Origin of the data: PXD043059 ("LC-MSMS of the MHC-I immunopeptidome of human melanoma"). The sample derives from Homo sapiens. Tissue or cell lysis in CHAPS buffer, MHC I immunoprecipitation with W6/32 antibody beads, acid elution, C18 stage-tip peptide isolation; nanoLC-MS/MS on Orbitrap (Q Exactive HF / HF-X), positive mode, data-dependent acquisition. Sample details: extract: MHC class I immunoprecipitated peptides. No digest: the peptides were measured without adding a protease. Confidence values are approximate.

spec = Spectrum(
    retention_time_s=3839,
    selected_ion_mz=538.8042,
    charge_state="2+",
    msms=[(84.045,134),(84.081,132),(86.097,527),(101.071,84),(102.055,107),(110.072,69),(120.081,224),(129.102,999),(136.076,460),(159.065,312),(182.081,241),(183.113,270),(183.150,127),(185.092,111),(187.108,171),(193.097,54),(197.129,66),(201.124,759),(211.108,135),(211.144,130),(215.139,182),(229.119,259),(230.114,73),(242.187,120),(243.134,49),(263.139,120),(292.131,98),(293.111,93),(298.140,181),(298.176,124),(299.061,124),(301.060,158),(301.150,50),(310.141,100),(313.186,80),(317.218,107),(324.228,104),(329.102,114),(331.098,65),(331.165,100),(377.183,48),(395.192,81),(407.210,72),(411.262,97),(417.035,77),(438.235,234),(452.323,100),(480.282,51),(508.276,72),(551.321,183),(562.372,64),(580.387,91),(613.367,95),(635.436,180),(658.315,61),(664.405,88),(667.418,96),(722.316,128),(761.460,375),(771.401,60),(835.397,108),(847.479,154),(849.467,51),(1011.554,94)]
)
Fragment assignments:
182.081,y1 +Y
310.141,y2 +Q
438.235,y3 +K
551.321,y4 +L
664.405,y5 +L
761.460,y6 +P
229.119,b2 +EV
292.131,y2-H2O
293.111,y2-NH3
211.108,b2-H2O
298.140,b3-H2O
395.192,b4-H2O
508.276,b5-H2O
102.055,a1
201.124,a2
298.176,int SPL
324.228,int PLL
411.262,int SPLL
452.323,int PLLK
580.387,int PLLKQ
84.045,imm E-H2O
84.081,imm K-NH3
86.097,imm L/I
101.071,imm Q
136.076,imm Y
Ranking:
#1 EVSPLLKQY, probability 99%
Theoretical neutral mass: 1075.5914 Da
Precursor mass error: +2.3 ppm
Explained intensity: 48%
Bonds covered: 7 of 8
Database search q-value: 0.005
Protein match: Negative elongation factor B (NELFB, Q8WX92)
Protein positions: 160-168
Taxon: Homo sapiens